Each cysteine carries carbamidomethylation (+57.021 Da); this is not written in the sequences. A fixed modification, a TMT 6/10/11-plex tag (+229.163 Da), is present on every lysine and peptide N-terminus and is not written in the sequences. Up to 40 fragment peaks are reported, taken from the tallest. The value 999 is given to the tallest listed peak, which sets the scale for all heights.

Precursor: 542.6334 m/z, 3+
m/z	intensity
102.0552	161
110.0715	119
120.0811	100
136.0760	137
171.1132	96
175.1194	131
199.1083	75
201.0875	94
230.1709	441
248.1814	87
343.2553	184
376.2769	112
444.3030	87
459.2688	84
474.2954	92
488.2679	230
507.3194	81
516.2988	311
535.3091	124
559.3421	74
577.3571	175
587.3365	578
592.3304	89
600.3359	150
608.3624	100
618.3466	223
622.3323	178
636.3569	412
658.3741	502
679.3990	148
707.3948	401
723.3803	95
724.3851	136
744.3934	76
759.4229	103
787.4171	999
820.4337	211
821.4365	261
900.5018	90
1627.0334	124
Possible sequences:
#1 FGTTAVPTYQVGR 99%
Elemental formula: C71[13C]4H117N18[15N]O21 | Mass error: +0.5 ppm | Intensity explained: 36% | Bonds covered: 8 of 12 | Precursor neutral mass: 1624.878 Da | Order not shown by the fragments: F1-T3, Q10-G12
Peak annotations:
y(1)	175.1194
y(4)	459.2688
y(5)	622.3323
y(6)	723.3803
y(7)	820.4337
b(3)	535.3091
b(4)	636.3569
b(5)	707.3948
b(4)-H2O	618.3466
a(3)	507.3194
a(4)	608.3624
a(5)	679.3990
imm F	120.0811
imm Y	136.0760
cleaved tag	230.1709

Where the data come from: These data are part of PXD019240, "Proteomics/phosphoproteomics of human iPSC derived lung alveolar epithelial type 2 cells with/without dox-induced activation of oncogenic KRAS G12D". The analysed material came from Homo sapiens. Conditions of this sample: strain: iPSC line with NKX2-1 GFP and SFTPC tdTomato reporters; material: iPSC-derived alveolar epithelial type 2 cells; genotype: doxycycline-inducible KRAS G12D in AAVS1; extract: whole proteome; tmt mix: doxycycline vs vehicle. Protease: trypsin. What were the spectra measured on? Q Exactive HF-X. Fragments with a clear isotope pattern were recalculated as singly charged ions.